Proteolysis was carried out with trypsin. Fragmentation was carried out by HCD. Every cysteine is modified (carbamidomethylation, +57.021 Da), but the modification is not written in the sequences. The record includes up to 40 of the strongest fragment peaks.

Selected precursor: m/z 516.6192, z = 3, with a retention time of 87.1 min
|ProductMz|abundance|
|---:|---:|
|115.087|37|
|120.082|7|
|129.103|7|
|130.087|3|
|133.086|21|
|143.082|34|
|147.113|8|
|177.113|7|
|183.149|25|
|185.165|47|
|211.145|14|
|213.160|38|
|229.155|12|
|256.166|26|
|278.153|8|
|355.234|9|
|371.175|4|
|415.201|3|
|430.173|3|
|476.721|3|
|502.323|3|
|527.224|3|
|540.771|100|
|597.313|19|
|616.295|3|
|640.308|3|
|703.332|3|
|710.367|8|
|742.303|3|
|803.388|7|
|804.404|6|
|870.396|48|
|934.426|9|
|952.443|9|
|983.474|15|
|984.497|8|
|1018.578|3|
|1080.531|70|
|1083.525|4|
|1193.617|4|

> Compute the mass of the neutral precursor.
The m/z less the proton mass (1.00728), all multiplied by 3, is 1546.836 Da.

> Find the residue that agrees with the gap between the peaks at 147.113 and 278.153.
The observed gap, 131.040, agrees with the residue mass of methionine (M), 131.040.

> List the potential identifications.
{"[+43.0058]-VLVIPICFREMK": "99%"}

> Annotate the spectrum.
- y1, 147.113
- y2, 278.153
- y5, 710.367
- y6, 870.396
- y7, 983.474
- y8, 1080.531
- y8^2, 540.771
- y9, 1193.617
- y9^2, 597.313
- b1, 143.082
- b2, 256.166
- b3, 355.234
- y1-18, 129.103
- y1-17, 130.087
- a1, 115.087
- int(IP-28), 183.149
- int(LV-28), 185.165
- int(IP), 211.145
- int(LV), 213.160
- int(PIC), 371.175
- int(PICFRE), 803.388
- imm(F), 120.082

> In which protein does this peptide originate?
Leucine-rich repeat and calponin homology domain-containing protein 1 (LRCH1, Q9Y2L9), residues 245 to 256.